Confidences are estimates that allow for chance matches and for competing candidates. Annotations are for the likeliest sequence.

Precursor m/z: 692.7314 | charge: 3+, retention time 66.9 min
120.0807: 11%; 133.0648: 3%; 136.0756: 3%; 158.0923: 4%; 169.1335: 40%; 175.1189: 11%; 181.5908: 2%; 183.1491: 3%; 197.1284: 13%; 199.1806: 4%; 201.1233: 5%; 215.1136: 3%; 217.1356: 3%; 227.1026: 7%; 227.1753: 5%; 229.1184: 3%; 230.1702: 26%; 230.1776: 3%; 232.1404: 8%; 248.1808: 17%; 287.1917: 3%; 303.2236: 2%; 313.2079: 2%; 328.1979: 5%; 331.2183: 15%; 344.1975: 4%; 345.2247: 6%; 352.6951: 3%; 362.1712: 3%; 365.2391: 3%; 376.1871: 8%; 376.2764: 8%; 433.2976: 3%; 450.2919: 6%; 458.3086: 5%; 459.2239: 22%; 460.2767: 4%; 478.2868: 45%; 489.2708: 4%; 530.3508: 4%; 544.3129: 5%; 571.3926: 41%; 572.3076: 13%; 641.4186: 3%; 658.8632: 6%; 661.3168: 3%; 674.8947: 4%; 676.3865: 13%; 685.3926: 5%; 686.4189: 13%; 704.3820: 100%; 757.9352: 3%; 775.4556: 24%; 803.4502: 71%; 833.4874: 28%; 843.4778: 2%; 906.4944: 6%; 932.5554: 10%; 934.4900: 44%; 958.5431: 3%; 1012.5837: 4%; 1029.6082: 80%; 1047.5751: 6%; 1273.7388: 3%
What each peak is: 704.3820: b4 | 1029.6082: y9 | 803.4502: b5 | 478.2868: b2 | 934.4900: b6 | 571.3926: y5 | 169.1335: PV-28 internal | 833.4874: y7 | 230.1702: whole tag | 775.4556: a5 | 459.2239: PVFD internal | 331.2183: b1 | 676.3865: a4 | 197.1284: PV internal | 572.3076: PVFDI internal | 686.4189: y6 | 120.0807: imm(F) | 175.1189: y1 | 932.5554: y8 | 376.1871: FDI internal | 232.1404: y2 | 227.1026: PE internal | 906.4944: a6 | 450.2919: a2 | 1047.5751: b7 | 345.2247: y3 | 328.1979: y3-17 | 685.3926: PVFDIL internal | 458.3086: y4 | 201.1233: EV-28 internal | 227.1753: IL internal | 199.1806: IL-28 internal | 158.0923: y1-17 | 344.1975: VMI internal | 460.2767: b2-18 | 489.2708: FDIL internal | 1012.5837: y9-17 | 362.1712: VFD internal | 215.1136: y2-17 | 229.1184: EV internal | 1273.7388: y11 | 303.2236: a1
Suggested sequence: (tmt)-TFPEVMIPVFDILLGR (very strong, 99%)
PTMs: a TMT 6/10/11-plex tag on the N-terminus | Monoisotopic mass: 2075.1692 Da | Mass error: +1.5 ppm | Matched intensity: 89% | Cleavages seen: 14 of 15 | From protein: Ubiquitin conjugation factor E4 A (Ube4a, Q6P7A2) | Protein's organism: Rattus norvegicus

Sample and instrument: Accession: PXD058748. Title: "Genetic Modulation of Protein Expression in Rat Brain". Sample origin: Rattus norvegicus. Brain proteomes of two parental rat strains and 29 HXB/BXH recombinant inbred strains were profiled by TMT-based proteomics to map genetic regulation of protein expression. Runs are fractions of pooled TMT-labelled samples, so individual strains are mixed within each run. Sample details: material: whole brain. Proteolysis was carried out with trypsin. The mass spectrometer used was Orbitrap Fusion, with HCD as the fragmentation method.